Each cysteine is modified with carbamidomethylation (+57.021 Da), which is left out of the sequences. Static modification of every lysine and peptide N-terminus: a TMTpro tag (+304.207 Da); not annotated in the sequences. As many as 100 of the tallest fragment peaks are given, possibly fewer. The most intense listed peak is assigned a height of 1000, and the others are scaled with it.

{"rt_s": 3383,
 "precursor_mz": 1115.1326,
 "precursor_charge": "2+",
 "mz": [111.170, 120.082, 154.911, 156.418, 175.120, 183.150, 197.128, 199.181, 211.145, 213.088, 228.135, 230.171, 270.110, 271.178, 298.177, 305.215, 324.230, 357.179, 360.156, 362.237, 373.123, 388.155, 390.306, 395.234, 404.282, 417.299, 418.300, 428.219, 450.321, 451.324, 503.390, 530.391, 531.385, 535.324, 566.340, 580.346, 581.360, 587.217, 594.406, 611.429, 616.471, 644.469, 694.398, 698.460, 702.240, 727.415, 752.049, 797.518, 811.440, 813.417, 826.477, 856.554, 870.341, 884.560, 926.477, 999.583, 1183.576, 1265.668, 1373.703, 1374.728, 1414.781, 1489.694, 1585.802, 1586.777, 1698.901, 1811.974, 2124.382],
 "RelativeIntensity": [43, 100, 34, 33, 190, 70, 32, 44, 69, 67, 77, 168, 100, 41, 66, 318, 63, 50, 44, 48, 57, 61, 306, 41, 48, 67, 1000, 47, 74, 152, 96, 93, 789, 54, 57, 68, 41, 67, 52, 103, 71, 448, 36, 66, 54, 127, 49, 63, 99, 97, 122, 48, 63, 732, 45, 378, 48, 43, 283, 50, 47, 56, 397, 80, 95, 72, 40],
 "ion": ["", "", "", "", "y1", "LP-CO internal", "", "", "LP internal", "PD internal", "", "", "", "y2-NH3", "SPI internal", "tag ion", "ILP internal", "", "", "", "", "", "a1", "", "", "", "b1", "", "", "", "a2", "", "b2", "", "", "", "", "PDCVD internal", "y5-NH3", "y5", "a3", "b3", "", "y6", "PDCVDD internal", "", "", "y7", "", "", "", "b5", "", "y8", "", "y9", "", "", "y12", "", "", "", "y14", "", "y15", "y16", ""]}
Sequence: LILPDCVDDSVSPIILR - 0.99
Mods: only the fixed ones; Molecular formula: C93[13C]7H170N22[15N]2O30S; Calculated monoisotopic mass: 2228.2411 Da; Matched intensity: 70%; Backbone bonds with an ion: 10 of 16; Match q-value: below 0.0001; Order taken from the database: P4-D5, C6-D8, P13-L16

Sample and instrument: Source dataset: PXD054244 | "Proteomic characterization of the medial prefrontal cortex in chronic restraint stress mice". The sample analysed here came from Mus musculus. Sample conditions: material: medial prefrontal cortex. Protein digestion was performed with trypsin. Data were collected on Orbitrap Fusion Lumos.